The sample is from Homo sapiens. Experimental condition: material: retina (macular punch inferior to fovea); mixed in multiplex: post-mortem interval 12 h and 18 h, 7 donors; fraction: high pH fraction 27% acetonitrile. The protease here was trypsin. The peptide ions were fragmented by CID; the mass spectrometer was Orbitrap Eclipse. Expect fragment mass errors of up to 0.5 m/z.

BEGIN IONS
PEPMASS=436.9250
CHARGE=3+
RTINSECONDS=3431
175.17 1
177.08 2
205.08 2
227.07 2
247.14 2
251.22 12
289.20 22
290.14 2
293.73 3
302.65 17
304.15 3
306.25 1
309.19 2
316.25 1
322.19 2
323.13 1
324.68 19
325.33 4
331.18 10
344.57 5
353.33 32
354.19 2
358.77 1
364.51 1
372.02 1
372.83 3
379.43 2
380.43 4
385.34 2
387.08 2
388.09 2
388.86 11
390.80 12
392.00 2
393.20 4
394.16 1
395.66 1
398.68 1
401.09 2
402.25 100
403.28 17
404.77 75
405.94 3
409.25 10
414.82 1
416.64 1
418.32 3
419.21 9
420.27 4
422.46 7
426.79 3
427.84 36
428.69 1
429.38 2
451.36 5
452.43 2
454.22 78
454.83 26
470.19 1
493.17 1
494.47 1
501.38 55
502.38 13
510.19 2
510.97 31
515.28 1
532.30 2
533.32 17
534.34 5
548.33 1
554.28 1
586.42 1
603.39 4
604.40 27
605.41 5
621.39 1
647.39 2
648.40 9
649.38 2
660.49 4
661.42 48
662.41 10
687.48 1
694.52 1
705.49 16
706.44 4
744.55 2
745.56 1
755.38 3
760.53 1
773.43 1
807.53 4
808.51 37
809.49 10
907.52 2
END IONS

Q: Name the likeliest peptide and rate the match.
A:
#1 (+304.21)-EVAGFVLNR	0.99

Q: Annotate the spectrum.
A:
- 289.20: y2
- 402.25: y3
- 501.38: y4
- 251.22: y4^2
- 648.40: y5
- 324.68: y5^2
- 705.49: y6
- 353.33: y6^2
- 388.86: y7^2
- 533.32: b2
- 604.40: b3
- 661.42: b4
- 331.18: b4^2
- 808.51: b5
- 404.77: b5^2
- 454.22: b6^2
- 510.97: b7^2
- 385.34: y3-NH3
- 403.28: y3+i
- 502.38: y4+i
- 534.34: b2+i
- 605.41: b3+i
- 649.38: y5+i
- 662.41: b4+i
- 706.44: y6+i
- 809.49: b5+i

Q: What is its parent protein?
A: Lambda-crystallin homolog (CRYL1, Q9Y2S2), residues 189 to 197.